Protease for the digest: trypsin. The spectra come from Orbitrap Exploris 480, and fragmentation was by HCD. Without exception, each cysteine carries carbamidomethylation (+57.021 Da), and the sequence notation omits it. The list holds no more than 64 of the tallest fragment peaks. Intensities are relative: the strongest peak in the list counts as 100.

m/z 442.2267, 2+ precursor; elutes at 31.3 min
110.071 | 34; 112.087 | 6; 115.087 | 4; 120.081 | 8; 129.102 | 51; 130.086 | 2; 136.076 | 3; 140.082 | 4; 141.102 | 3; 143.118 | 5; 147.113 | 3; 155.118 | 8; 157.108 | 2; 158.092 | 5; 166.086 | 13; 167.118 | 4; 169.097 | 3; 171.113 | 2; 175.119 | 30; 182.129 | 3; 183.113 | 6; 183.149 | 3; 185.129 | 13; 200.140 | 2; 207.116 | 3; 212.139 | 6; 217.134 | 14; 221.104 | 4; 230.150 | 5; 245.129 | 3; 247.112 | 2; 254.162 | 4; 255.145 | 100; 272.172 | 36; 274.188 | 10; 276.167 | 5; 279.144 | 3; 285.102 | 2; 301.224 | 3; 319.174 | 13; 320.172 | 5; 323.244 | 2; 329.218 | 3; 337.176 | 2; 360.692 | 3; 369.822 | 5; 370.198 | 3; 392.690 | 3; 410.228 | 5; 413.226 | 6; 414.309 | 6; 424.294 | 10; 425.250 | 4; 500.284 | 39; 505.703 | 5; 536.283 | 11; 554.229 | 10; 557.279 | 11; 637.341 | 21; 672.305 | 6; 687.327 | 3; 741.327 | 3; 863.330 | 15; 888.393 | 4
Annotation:
y1 +R 175.119
y2 +V 274.188
y4 +PE 500.284
y5 +H 637.341
y5²⁺ 319.174
y6²⁺ +M[Oxidation] 392.690
b2 +VM[Oxidation] 247.112
y1-H2O 157.108
y1-NH3 158.092
y6-CH4SO²⁺ 360.692
b2-CH4SO 183.113
b3-CH4SO 320.172
precursor-CH4SO²⁺ 410.228
Imm-H 110.071
Imm-R-NH3 112.087
Possible identities:
  VM[Oxidation]HPEVR: almost certain, 99%
Modifications: oxidation on M2
Elemental formula: C37H62N12O11S
Mass error: +0.8 ppm
Backbone bonds with an ion: 5 of 6
Measured neutral mass: 882.439 Da
Stretches of unproven order: P4-E5